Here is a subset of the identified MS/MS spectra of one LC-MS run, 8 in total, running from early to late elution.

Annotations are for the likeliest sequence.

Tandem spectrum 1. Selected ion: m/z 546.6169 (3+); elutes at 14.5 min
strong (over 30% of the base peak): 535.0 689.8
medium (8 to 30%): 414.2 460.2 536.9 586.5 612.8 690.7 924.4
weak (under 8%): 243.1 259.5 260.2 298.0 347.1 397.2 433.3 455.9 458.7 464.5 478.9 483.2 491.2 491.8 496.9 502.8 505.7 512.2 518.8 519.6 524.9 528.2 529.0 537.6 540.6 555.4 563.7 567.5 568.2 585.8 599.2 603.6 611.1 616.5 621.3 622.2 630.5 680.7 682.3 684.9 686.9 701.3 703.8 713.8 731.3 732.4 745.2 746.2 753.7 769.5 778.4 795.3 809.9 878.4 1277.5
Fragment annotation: 243.1 = b_2-NH3+; 414.2 = y_4+; 460.2 = y_13+++; 478.9 = y_9++; 528.2 = y_10++; 563.7 = y_11++; 568.2 = y_6-H2O+; 586.5 = y_6+; 612.8 = b_11++; 621.3 = y_12++; 682.3 = b_6+; 689.8 = y_13++; 795.3 = b_7+; 924.4 = b_8+
First choice: MQHDAVLEKGDAPVK, 99%

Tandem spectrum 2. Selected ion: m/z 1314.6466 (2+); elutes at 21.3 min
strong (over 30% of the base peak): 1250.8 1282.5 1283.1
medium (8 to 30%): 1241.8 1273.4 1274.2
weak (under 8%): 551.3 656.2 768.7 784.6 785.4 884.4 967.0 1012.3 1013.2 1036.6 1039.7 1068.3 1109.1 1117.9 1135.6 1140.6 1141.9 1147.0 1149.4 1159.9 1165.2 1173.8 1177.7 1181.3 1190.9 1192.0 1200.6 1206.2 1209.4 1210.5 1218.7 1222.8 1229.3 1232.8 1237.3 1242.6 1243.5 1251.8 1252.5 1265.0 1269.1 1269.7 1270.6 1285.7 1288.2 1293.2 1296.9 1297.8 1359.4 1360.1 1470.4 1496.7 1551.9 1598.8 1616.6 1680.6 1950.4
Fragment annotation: 551.3 = y_5+; 884.4 = b_8+; 1012.3 = b_9+; 1013.2 = b_9+ 13C; 1140.6 = b_10+; 1206.2 = b_21++; 1241.8 = b_22++; 1269.7 = b_11+; 1270.6 = b_11+ 13C; 1496.7 = b_13+
First choice: ALGREEEVQKENLTAM(+15.99)M(+15.99)DGYIAK, 90%

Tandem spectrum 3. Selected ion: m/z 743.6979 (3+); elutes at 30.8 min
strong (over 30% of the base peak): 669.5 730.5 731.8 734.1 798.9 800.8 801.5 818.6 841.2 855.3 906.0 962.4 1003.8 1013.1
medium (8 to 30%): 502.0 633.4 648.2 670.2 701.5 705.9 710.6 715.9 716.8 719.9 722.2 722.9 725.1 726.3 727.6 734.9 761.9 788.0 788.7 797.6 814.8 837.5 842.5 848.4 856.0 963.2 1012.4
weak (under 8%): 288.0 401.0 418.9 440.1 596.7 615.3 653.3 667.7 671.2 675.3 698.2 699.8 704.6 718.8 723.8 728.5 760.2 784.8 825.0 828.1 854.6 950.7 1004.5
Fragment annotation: 288.0 = b_3-H2O+; 615.3 = b_6-H2O+; 633.4 = b_6+; 648.2 = y_13++; 705.9 = y_14++; 798.9 = y_16++; 855.3 = y_17++; 906.0 = y_18++; 962.4 = y_19++; 1013.1 = y_20++
First choice: GM(+15.99)TLTLEGDSNDYIGKGLSGGK, 90%

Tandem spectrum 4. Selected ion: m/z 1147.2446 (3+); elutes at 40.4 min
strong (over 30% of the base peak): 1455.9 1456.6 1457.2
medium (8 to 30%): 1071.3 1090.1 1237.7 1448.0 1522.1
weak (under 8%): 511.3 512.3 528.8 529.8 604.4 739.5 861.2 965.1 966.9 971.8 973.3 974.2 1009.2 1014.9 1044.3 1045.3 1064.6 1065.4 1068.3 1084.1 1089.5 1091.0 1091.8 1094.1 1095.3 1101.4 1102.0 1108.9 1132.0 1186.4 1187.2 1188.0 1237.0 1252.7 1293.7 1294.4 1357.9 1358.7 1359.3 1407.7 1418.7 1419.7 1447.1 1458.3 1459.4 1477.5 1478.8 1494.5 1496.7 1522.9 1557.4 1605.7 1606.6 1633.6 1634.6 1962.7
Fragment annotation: 511.3 = b_6-H2O+; 512.3 = b_6-H2O+ 13C; 1014.9 = y_28+++; 1044.3 = y_19++; 1071.3 = y_30+++; 1090.1 = y_31+++; 1102.0 = y_20++; 1237.0 = y_23++; 1293.7 = y_24++; 1358.7 = y_25++; 1407.7 = y_26++; 1418.7 = b_28++; 1456.6 = y_27++; 1522.1 = y_28++; 1634.6 = y_31++
First choice: TAGPAMPVEITGLNAAPQAGDHFVVFEDEKTAR, 99%

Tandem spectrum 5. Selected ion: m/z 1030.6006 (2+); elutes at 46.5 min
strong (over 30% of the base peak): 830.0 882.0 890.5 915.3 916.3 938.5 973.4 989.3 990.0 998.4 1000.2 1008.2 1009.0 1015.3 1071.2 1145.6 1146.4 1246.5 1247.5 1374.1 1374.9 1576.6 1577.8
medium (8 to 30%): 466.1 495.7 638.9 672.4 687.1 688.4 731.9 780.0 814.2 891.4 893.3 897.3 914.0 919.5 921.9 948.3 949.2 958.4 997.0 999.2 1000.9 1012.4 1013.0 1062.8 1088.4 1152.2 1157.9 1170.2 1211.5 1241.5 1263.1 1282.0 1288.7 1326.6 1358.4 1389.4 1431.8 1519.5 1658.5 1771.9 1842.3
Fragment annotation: 466.1 = b_5-H2O+; 672.4 = y_7+; 780.0 = y_16-H2O++; 814.2 = b_8+; 830.0 = b_17++; 882.0 = y_18++; 890.5 = y_9+; 891.4 = y_9+ 13C; 897.3 = b_9-H2O+; 915.3 = b_9+; 916.3 = b_9+ 13C; 921.9 = b_19++; 938.5 = y_19++; 989.3 = y_10+; 1071.2 = b_11+; 1088.4 = y_11+; 1145.6 = y_12+; 1241.5 = b_13+; 1246.5 = y_13+; 1247.5 = y_13+ 13C; 1374.9 = y_14+; 1576.6 = y_16+; 1771.9 = b_18+
First choice: ALISVSDKTGVVAFAQALAAK, 99%

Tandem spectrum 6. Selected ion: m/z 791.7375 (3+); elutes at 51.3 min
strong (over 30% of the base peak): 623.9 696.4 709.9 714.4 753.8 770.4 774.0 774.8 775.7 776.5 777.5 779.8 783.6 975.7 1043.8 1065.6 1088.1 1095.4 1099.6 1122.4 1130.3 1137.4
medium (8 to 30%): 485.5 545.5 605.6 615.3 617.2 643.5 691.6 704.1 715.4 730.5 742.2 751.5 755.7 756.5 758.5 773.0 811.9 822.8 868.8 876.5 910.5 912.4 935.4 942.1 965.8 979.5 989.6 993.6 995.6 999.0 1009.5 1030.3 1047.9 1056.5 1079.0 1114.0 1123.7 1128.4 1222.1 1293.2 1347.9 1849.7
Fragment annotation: 545.5 = b_9++; 912.4 = b_15++; 965.8 = y_15++; 1009.5 = y_8+; 1043.8 = b_17++; 1088.1 = y_17++; 1137.4 = y_18++ or y_9+
First choice: VVDEELYQLFKESQDYVIR, 99%

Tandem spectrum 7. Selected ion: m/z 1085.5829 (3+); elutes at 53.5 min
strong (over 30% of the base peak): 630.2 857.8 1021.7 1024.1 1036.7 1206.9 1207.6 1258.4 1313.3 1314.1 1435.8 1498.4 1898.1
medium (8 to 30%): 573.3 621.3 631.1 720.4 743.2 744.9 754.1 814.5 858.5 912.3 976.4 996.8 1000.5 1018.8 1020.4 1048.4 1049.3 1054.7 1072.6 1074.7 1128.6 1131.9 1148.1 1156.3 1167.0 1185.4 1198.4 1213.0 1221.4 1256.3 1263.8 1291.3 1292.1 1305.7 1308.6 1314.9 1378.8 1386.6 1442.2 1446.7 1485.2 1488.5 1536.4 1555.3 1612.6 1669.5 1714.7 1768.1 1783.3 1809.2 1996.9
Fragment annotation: 630.2 = y_5+; 631.1 = y_5+ 13C; 743.2 = y_6+; 814.5 = y_7+; 857.8 = y_14++; 1024.1 = y_26+++; 1072.6 = y_9+; 1206.9 = y_20++; 1221.4 = b_21++; 1258.4 = y_10+; 1263.8 = y_21++; 1313.3 = b_23++; 1314.1 = y_22++; 1378.8 = y_23++; 1386.6 = y_11+; 1435.8 = y_24++; 1498.4 = b_26++; 1555.3 = b_27++; 1714.7 = y_14+; 1996.9 = b_18+
First choice: IAAENETINLDVKEVQTKWEEAIPC(+57.02)LLK, 99%

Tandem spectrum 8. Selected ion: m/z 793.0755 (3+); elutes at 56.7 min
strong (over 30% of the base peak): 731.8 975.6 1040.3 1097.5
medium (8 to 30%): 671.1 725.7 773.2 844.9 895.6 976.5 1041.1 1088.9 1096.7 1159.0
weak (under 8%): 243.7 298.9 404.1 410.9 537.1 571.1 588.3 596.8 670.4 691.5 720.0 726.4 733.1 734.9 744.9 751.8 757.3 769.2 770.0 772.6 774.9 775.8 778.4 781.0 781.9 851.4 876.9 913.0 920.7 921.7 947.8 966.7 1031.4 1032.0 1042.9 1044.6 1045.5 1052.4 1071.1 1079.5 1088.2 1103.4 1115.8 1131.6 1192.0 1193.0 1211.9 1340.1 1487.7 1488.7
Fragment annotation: 731.8 = y_19+++; 744.9 = y_13++; 773.2 = b_7-NH3+; 844.9 = y_15++; 895.6 = y_16++; 975.6 = y_17++; 1040.3 = y_18++; 1088.2 = y_19-H2O++; 1088.9 = y_19-NH3++; 1097.5 = y_19++; 1131.6 = y_10+; 1488.7 = y_13+
First choice: AINEC(+57.02)TTVEEVIALVEEMKAK, 90%

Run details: Organism: Trichococcus patagoniensis. Sample details: strain: DSM 18806T; material: cells; treatment: growth at 30 °C; extract: French press lysate, in-gel tryptic digest; fraction: gel slice a. Digestion protease: trypsin. How were the spectra acquired? On LTQ Orbitrap, using CID. The fragment scans are low resolution (about ±0.5 m/z).